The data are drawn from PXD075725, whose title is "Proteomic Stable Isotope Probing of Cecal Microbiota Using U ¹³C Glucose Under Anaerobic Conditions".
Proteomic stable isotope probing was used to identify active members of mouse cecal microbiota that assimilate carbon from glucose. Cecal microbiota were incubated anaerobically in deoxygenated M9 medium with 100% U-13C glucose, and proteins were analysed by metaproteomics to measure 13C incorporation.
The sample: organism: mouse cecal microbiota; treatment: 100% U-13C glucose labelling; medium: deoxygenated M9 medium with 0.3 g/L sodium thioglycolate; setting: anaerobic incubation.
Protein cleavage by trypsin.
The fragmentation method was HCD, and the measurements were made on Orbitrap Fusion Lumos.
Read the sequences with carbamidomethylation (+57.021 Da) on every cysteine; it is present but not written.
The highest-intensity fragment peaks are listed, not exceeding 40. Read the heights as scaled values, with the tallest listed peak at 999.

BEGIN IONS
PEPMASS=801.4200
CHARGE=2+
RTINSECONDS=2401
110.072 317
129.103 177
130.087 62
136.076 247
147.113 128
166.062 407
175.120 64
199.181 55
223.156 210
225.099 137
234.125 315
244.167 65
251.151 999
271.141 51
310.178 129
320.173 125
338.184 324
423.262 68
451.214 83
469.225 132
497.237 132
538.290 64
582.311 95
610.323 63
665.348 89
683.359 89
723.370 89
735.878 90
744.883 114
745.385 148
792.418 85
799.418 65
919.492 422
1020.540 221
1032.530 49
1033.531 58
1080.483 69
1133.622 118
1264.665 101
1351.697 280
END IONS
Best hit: IHSMLTPVNADLYK
Chance of being right: 99%
PTMs: none | Molecular formula: C72H116N18O21S | Theoretical neutral mass: 1600.8283 Da | Matched intensity: 82% | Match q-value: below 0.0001 | Residues the ladder does not order: P7-V8, N9-A10
Annotated peaks: 147.113: y1, 310.178: y2, 423.262: y3, 538.290: y4, 723.370: y6, 919.492: y8, 1020.540: y9, 1133.622: y10, 1264.665: y11, 1351.697: y12, 744.883: y13²⁺, 251.151: b2, 338.184: b3, 469.225: b4, 582.311: b5, 683.359: b6, 129.103: y1-H2O, 130.087: y1-NH3, 735.878: y13-H2O²⁺, 320.173: b3-H2O, 451.214: b4-H2O, 665.348: b6-H2O, 223.156: a2, 792.418: prec-H2O²⁺, 225.099: HS internal, 497.237: PVNAD internal, 610.323: PVNADL internal, 110.072: imm(H), 136.076: imm(Y), 745.385: y13²⁺+i